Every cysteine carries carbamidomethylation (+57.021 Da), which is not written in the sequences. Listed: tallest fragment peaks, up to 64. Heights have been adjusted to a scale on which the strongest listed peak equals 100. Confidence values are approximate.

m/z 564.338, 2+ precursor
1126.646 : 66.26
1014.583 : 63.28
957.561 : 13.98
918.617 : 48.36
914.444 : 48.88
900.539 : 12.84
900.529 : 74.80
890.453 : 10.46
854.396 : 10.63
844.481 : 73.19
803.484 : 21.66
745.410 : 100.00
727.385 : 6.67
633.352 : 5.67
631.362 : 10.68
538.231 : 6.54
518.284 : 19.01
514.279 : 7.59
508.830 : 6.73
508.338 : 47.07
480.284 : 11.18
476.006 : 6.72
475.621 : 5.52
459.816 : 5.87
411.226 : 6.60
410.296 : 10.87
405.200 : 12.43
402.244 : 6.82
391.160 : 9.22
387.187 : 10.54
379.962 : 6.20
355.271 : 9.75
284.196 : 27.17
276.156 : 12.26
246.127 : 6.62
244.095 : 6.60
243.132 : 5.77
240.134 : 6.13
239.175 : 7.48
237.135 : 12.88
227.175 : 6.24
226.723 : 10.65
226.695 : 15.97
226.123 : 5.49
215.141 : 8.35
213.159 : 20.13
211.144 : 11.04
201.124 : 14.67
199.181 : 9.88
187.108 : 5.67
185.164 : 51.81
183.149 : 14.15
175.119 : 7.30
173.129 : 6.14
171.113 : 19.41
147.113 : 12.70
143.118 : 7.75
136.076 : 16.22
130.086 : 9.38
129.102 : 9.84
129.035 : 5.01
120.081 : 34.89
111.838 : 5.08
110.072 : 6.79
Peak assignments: y1+ at 147.11, y2+ at 276.16, y3+ at 405.20, y4+ at 518.28, y5+ at 631.36, y6+ at 745.41, y7+ at 844.48, y8+ at 957.56, y9+ at 1014.58, b2+ at 171.11, b3+ at 284.20, y1-H2O+ at 129.10, y1-NH3+ at 130.09, y3-H2O+ at 387.19, b5-NH3+ at 480.28, a2+ at 143.12
Rank 1: LGLVNIIEEK - secure, 99%
Mods: none | Molecular formula: C51H90N12O16 | Monoisotopic mass: 1126.6598 Da | Share of listed intensity explained: 36% | Bonds covered: 9 of 9 | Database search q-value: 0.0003 | Taxon: Homo sapiens | Neutral mass: 1126.661 Da

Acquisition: Sample: Homo sapiens. The sample: material: cell lysate immunoprecipitate; genotype: USP20-Flag overexpression; treatment: anti-Flag (USP20-Flag) pull-down. Protein cleavage by trypsin. Spectra from Orbitrap Exploris 480. Fragments with a clear isotope pattern were recalculated as singly charged ions.